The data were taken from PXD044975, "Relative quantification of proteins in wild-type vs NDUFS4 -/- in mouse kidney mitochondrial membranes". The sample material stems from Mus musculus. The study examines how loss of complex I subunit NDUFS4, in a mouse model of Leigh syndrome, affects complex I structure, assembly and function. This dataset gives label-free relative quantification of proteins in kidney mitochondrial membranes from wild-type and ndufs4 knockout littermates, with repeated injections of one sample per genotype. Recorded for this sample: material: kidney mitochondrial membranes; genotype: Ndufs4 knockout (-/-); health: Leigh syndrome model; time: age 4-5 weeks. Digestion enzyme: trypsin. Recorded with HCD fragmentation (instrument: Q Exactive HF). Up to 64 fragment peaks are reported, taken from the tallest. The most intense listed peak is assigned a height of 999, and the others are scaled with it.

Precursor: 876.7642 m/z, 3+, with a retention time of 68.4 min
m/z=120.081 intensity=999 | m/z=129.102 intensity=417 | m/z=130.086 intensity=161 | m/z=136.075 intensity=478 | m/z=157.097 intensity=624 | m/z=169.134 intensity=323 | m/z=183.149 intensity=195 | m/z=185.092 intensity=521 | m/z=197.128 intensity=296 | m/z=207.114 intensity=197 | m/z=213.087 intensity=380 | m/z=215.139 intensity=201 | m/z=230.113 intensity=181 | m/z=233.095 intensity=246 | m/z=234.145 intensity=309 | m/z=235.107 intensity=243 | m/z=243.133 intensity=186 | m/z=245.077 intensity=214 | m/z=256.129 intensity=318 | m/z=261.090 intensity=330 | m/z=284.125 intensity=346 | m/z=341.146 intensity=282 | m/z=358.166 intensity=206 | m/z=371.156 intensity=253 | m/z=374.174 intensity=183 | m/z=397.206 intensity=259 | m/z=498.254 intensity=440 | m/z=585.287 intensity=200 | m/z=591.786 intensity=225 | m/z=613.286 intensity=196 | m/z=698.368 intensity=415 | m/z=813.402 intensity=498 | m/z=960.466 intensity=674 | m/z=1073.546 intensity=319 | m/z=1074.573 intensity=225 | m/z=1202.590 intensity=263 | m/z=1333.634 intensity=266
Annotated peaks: 234.15 is y2+ +SK, 397.21 is y3+ +Y, 498.25 is y4+ +T, 698.37 is y6+ +SI, 813.40 is y7+ +D, 960.47 is y8+ +F, 1073.55 is y9+ +L, 1202.59 is y10+ +E, 1333.63 is y11+ +M, 185.09 is b2+ +SP, 256.13 is b3+ +A, 371.16 is b4+ +D, 613.29 is b6+ +EI, 591.79 is b11++, 129.10 is y1-H2O+, 130.09 is y1-NH3+, 157.10 is a2+, 585.29 is a6+, 197.13 is internal-IT-H2O, 213.09 is internal-PD, 215.14 is internal-IT, 233.10 is internal-ME-CO, 243.13 is internal-EI, 245.08 is internal-DE, 261.09 is internal-ME, 284.13 is internal-PAD, 341.15 is internal-PDQ, 374.17 is internal-IME, 120.08 is Imm-F, 136.08 is Imm-Y
Putative peptide: SPADEIKTPDQIMELFDSITYSK
Reliability: confident, 99%
Could also be: nothing close
Precursor mass error: +1.2 ppm
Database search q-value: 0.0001
Specificity: one end was not made by the enzyme